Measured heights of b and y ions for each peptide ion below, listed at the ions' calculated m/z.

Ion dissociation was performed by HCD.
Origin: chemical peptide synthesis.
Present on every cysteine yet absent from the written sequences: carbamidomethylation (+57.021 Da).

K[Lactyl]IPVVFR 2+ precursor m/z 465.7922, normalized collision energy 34
1) (175.119, 10) [y1]
2) (260.666, 1) [y4 2+]
3) (309.192, 10) [y5 2+]
4) (314.207, 3) [b2]
5) (322.187, 2) [y2]
6) (421.256, 11) [y3]
7) (520.324, 7) [y4]
8) (617.377, 100) [y5]
9) (730.461, 4) [y6]

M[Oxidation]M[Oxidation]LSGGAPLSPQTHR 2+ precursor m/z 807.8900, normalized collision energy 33
1) (175.119, 18) [y1]
2) (295.078, 35) [b2]
3) (312.178, 5) [y2]
4) (408.162, 19) [b3]
5) (413.226, 6) [y3]
6) (468.257, 5) [y8 2+]
7) (495.194, 4) [b4]
8) (638.337, 36) [y5]
9) (660.855, 4) [y13 2+]
10) (680.274, 4) [b7]
11) (725.369, 19) [y6]
12) (838.453, 3) [y7]
13) (935.506, 100) [y8]
14) (1006.543, 13) [y9]
15) (1063.564, 15) [y10]
16) (1120.586, 39) [y11]
17) (1207.618, 59) [y12]
18) (1320.702, 28) [y13]

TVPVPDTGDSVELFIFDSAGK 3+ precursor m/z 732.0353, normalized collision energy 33
1) (147.113, 56) [y1]
2) (181.605, 100) [y4 2+]
3) (201.123, 46) [b2]
4) (275.171, 15) [y3]
5) (298.176, 12) [b3]
6) (362.203, 28) [y4]
7) (477.230, 33) [y5]
8) (884.451, 32) [y8]
9) (969.452, 20) [b10]

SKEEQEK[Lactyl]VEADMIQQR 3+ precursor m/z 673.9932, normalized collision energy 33
1) (175.119, 94) [y1]
2) (216.134, 19) [b2]
3) (303.178, 32) [y2]
4) (338.184, 30) [y5 2+]
5) (431.236, 41) [y3]
6) (544.320, 44) [y4]
7) (673.310, 100) [b11 2+]
8) (675.361, 27) [y5]
9) (790.388, 47) [y6]
10) (861.425, 48) [y7]
11) (931.437, 38) [b7]
12) (990.467, 57) [y8]
13) (1089.536, 18) [y9]

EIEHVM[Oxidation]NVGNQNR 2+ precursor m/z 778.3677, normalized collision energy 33
1) (509.235, 85) [b4]
2) (588.285, 100) [y5]
3) (592.783, 84) [y10 2+]
4) (608.304, 54) [b5]
5) (687.353, 28) [y6]
6) (801.396, 49) [y7]
7) (948.432, 86) [y8]
8) (1047.500, 83) [y9]

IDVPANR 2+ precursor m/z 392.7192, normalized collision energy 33
1) (175.119, 15) [y1]
2) (229.118, 36) [b2]
3) (229.130, 17) [y4 2+]
4) (278.664, 1) [y5 2+]
5) (289.162, 3) [y2]
6) (328.187, 1) [b3]
7) (360.199, 11) [y3]
8) (457.252, 100) [y4]
9) (556.320, 35) [y5]
10) (610.320, 1) [b6]
11) (671.347, 27) [y6]